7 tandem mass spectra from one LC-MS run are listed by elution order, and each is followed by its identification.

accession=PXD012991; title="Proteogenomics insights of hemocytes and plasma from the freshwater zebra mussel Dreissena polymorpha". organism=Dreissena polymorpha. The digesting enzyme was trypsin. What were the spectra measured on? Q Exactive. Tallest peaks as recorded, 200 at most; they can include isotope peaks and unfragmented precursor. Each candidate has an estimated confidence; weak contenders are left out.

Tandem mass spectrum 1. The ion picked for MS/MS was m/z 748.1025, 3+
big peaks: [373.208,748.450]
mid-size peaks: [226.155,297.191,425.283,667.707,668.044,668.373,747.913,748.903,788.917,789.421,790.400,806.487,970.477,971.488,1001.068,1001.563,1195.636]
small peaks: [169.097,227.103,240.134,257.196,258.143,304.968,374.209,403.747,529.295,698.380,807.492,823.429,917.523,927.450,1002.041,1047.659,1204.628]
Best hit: KIPAKKPAAAAPKPAASN[Deamidated]GVPEK (85%)
Mass error: +0.5 ppm | Cleavages seen: 6 of 22 | Precursor neutral mass: 2241.286 Da
Annotation: 373.21 is y_3, 529.30 is y_5, 970.48 is y_10, 1195.64 is y_12, 788.92 is y_17^2, 1001.07 is y_21^2, 667.71 is y_21^3, 1047.66 is b_11, 258.14 is y_2-H2O, 169.10 is int(PA), 226.16 is int(KP), 227.10 is int(PE), 240.13 is int(PAA), 257.20 is int(KK), 297.19 is int(PAK), 425.28 is int(PAKK), 374.21 is y_3+i, 668.04 is y_21^3+i, 668.37 is y_21^3+2i, 789.42 is y_17^2+i, 971.49 is y_10+i, 1001.56 is y_21^2+i

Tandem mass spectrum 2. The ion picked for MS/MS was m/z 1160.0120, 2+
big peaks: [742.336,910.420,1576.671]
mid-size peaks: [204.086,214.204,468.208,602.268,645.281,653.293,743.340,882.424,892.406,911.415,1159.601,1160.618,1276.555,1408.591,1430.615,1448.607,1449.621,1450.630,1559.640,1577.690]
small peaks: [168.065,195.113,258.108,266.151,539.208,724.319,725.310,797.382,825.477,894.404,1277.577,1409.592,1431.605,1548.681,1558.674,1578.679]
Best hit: EQMGRPPNPPGDGDQPPASDGQA with an M+1 precursor (90%)
Cleavages seen: 7 of 22 | Precursor neutral mass: 2318.009 Da (M+1 peak)
Annotation: 645.28 is y_7, 742.34 is y_8, 1408.59 is y_15, 258.11 is b_2, 602.27 is b_5, 910.42 is b_8, 1276.56 is b_12, 1448.61 is b_14, 1576.67 is b_15, 724.32 is y_8-H2O, 725.31 is y_8-NH3, 892.41 is b_8-H2O, 1430.62 is b_14-H2O, 1558.67 is b_15-H2O, 1559.64 is b_15-NH3, 882.42 is a_8, 1548.68 is a_15, 195.11 is int(PP), 266.15 is int(PPA), 468.21 is int(PPASD), 539.21 is int(PPGDGD), 743.34 is y_8+i, 1409.59 is y_15+i, 1449.62 is b_14+i, 1450.63 is b_14+2i

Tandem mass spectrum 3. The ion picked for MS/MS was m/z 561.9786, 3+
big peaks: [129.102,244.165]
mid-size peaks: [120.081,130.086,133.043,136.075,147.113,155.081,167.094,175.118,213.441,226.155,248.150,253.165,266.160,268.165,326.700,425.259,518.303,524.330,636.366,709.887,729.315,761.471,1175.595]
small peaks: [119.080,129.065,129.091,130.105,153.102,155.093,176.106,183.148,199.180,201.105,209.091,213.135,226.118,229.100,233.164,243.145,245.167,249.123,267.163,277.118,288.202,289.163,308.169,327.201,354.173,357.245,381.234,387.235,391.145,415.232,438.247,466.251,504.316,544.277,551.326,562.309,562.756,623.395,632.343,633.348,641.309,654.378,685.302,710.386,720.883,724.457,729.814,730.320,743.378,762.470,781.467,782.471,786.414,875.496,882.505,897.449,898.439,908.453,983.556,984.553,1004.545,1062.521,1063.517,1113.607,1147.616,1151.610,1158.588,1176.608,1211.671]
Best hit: KNPMVETTGTVVHLR with an M+2 precursor (90%)
Cleavages seen: 11 of 14 | Precursor neutral mass: 1682.914 Da (M+2 peak)
Annotation: 175.12 is y_1, 288.20 is y_2, 425.26 is y_3, 213.14 is y_3^2, 524.33 is y_4, 623.40 is y_5, 724.46 is y_6, 781.47 is y_7, 882.51 is y_8, 983.56 is y_9, 1211.67 is y_11, 243.15 is b_2, 1158.59 is b_11, 226.12 is b_2-NH3, 782.47 is y_7+i, 984.55 is y_9+i

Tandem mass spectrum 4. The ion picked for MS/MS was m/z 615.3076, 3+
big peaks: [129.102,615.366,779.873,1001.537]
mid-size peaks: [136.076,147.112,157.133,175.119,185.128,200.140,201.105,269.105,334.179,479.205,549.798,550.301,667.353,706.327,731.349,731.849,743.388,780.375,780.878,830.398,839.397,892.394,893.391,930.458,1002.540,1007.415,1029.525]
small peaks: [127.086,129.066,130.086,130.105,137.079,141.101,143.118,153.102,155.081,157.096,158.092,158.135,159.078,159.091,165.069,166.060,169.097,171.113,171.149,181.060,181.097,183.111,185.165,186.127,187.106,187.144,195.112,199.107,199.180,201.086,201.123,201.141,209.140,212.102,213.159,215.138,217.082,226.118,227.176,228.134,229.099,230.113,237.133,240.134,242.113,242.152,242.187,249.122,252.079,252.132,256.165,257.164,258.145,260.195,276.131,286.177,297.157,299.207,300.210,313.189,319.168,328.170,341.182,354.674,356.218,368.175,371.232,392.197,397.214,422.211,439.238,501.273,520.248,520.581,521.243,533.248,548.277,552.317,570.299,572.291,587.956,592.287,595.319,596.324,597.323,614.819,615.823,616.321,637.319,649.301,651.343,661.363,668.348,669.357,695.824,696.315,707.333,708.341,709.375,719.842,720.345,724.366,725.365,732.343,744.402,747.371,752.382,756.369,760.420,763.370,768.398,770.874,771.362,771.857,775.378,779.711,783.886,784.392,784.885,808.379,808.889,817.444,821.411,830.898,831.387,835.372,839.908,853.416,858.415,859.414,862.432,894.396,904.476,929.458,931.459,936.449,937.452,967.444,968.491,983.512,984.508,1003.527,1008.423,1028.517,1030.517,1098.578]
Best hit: ALTPANRLN[Deamidated]GEGGLC[Carbamidomethyl]GSR (98%)
Mass error: +0.2 ppm | Cleavages seen: 13 of 17 | Precursor neutral mass: 1842.901 Da
Annotation: 175.12 is y_1, 319.17 is y_3, 479.21 is y_4, 592.29 is y_5, 649.30 is y_6, 706.33 is y_7, 835.37 is y_8, 892.39 is y_9, 1007.42 is y_10, 695.82 is y_13^2, 731.35 is y_14^2, 779.87 is y_15^2, 520.25 is y_15^3, 830.40 is y_16^2, 185.13 is b_2, 286.18 is b_3, 763.37 is b_15^2, 158.09 is y_1-NH3, 770.87 is y_15-H2O^2, 771.36 is y_15-NH3^2, 157.13 is a_2, 228.13 is int(GGL), 439.24 is int(PANR), 667.35 is int(PANRLN[Deamidated]), 158.14 is a_2+i, 520.58 is y_15^3+i, 707.33 is y_7+i, 731.85 is y_14^2+i, 771.86 is y_15-NH3^2+i, 780.38 is y_15^2+i, 780.88 is y_15^2+2i, 830.90 is y_16^2+i, 893.39 is y_9+i, 894.40 is y_9+2i, 1008.42 is y_10+i

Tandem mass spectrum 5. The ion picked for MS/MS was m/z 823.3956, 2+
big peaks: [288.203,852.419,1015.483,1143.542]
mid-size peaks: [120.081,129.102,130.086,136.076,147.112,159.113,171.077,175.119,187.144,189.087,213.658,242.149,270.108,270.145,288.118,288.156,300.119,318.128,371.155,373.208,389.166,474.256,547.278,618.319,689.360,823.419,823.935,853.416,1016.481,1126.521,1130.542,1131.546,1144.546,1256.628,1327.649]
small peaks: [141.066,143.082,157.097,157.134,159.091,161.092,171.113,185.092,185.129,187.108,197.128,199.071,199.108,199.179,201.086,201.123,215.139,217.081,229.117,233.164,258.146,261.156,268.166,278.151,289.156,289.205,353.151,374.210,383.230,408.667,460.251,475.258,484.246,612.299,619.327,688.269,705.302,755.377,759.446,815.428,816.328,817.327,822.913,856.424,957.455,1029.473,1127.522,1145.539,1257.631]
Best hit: TSEALQYYAASGDIR with an M+1 precursor (99%)
Cleavages seen: 12 of 14 | Precursor neutral mass: 1644.777 Da (M+1 peak)
Annotation: 175.12 is y_1, 288.20 is y_2, 460.25 is y_4, 547.28 is y_5, 618.32 is y_6, 689.36 is y_7, 852.42 is y_8, 1015.48 is y_9, 1143.54 is y_10, 1256.63 is y_11, 189.09 is b_2, 318.13 is b_3, 389.17 is b_4, 1126.52 is y_10-NH3, 171.08 is b_2-H2O, 300.12 is b_3-H2O, 371.16 is b_4-H2O, 612.30 is b_6-H2O, 161.09 is a_2, 143.08 is int(AA), 157.13 is int(AL-CO), 185.13 is int(AL), 199.07 is int(SE-H2O), 201.09 is int(EA), 201.12 is int(DI-CO), 217.08 is int(SE), 229.12 is int(DI), 242.15 is int(LQ), 270.11 is int(SEA-H2O), 288.12 is int(SEA), 136.08 is imm Y, 289.21 is y_2+i, 619.33 is y_6+i, 853.42 is y_8+i, 1016.48 is y_9+i, 1127.52 is y_10-NH3+i, 1144.55 is y_10+i, 1257.63 is y_11+i

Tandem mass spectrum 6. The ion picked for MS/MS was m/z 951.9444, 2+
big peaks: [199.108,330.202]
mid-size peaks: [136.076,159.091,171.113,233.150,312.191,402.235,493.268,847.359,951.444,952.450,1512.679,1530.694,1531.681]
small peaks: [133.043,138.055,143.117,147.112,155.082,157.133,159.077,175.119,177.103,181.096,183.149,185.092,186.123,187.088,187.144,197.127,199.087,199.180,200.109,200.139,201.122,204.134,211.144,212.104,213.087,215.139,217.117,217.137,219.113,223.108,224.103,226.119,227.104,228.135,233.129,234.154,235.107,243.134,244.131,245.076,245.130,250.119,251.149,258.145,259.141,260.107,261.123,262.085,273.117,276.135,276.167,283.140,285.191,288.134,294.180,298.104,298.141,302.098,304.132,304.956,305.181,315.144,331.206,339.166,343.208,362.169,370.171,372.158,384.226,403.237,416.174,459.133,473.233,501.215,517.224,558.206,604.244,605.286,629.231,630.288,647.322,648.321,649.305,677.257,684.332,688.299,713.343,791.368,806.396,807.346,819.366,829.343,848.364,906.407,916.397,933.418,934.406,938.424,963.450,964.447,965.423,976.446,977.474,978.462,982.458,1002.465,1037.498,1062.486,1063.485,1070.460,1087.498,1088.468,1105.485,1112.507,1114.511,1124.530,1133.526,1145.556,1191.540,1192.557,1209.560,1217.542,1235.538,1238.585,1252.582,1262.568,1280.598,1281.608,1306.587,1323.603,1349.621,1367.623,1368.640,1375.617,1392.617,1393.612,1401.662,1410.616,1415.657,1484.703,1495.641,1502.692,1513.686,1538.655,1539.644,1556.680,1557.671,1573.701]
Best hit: DKGDTC[Carbamidomethyl]GLSK[Carbamyl]FASYPTL (90%)
Mass error: -4.6 ppm | Cleavages seen: 12 of 16 | Precursor neutral mass: 1901.874 Da
Annotation: 233.15 is y_2, 330.20 is y_3, 493.27 is y_4, 244.13 is b_2, 416.17 is b_4, 517.22 is b_5, 677.26 is b_6, 847.36 is b_8, 934.41 is b_9, 1105.49 is b_10, 1252.58 is b_11, 1323.60 is b_12, 1410.62 is b_13, 1573.70 is b_14, 215.14 is y_2-H2O, 312.19 is y_3-H2O, 226.12 is b_2-H2O, 227.10 is b_2-NH3, 283.14 is b_3-H2O, 829.34 is b_8-H2O, 916.40 is b_9-H2O, 1087.50 is b_10-H2O, 1088.47 is b_10-NH3, 1235.54 is b_11-NH3, 1306.59 is b_12-NH3, 1392.62 is b_13-H2O, 1556.68 is b_14-NH3, 819.37 is a_8, 906.41 is a_9, 143.12 is int(GL-CO), 159.08 is int(AS), 171.11 is int(GL), 181.10 is int(PT-H2O), 186.12 is int(KG), 199.11 is int(PT), 201.12 is int(LS), 219.11 is int(FA), 233.13 is int(YP-CO), 258.15 is int(GLS), 259.14 is int(SK[Carbamyl]), 261.12 is int(YP), 262.09 is int(TC[Carbamidomethyl]), 133.04 is imm C(cam), 136.08 is imm Y, 200.11 is int(PT)+i, 234.15 is y_2+i, 331.21 is y_3+i, 848.36 is b_8+i, 1393.61 is b_13-H2O+i, 1557.67 is b_14-NH3+i

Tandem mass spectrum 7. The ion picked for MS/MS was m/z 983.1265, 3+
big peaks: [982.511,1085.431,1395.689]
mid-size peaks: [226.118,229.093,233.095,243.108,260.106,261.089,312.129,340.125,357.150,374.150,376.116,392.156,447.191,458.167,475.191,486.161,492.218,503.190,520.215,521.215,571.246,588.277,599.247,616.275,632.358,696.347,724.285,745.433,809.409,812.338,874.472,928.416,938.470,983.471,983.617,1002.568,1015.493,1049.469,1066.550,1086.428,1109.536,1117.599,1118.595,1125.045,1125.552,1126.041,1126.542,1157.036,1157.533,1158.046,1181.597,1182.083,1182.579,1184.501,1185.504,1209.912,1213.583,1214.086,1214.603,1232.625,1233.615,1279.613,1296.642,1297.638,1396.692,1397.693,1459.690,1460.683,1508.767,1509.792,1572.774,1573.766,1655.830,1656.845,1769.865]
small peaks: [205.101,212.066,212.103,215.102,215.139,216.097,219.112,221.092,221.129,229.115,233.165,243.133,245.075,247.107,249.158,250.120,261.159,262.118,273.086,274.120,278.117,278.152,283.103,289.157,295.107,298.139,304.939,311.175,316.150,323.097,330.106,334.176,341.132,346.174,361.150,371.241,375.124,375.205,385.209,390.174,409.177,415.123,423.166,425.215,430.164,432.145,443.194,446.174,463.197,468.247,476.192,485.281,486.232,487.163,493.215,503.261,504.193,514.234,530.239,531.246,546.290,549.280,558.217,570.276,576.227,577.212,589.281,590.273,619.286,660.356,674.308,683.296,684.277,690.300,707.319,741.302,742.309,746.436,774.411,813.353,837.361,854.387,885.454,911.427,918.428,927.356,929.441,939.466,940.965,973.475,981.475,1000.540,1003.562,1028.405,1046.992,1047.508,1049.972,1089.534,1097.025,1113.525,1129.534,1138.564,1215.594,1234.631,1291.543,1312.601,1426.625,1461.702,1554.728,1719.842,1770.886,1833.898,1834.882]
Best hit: GANNYIGYMQNFIYDDKEIFNLM[Oxidation]R with an M+2 precursor (99%)
Cleavages seen: 16 of 23 | Precursor neutral mass: 2946.358 Da (M+2 peak)
Annotation: 549.28 is y_4, 696.35 is y_5, 938.47 is y_7, 1181.60 is y_9, 1296.64 is y_10, 1459.69 is y_11, 1572.77 is y_12, 1719.84 is y_13, 1833.90 is y_14, 981.48 is y_15^2, 1046.99 is y_16^2, 1157.04 is y_18^2, 1213.58 is y_19^2, 243.11 is b_3, 357.15 is b_4, 520.22 is b_5, 1312.60 is b_22^2, 371.24 is y_3-CH4SO, 485.28 is y_4-CH4SO, 745.43 is y_6-CH4SO, 874.47 is y_7-CH4SO, 1002.57 is y_8-CH4SO, 1117.60 is y_9-CH4SO, 1232.63 is y_10-CH4SO, 1279.61 is y_10-NH3, 1395.69 is y_11-CH4SO, 1508.77 is y_12-CH4SO, 1655.83 is y_13-CH4SO, 340.13 is b_4-NH3, 503.19 is b_5-NH3, 616.28 is b_6-NH3, 492.22 is a_5, 334.18 is int(YIG), 374.15 is int(MQN), 375.21 is int(NFI), 390.17 is int(QNF), 392.16 is int(NNY), 423.17 is int(YMQ), 503.26 is int(QNFI), 521.22 is int(MQNF), 341.13 is b_4-NH3+i, 504.19 is b_5-NH3+i, 746.44 is y_6-CH4SO+i, 939.47 is y_7+i, 1003.56 is y_8-CH4SO+i, 1118.60 is y_9-CH4SO+i, 1157.53 is y_18^2+i, 1214.09 is y_19^2+i, 1297.64 is y_10+i, 1396.69 is y_11-CH4SO+i, 1397.69 is y_11-CH4SO+2i, 1460.68 is y_11+i, 1573.77 is y_12+i, 1656.85 is y_13-CH4SO+i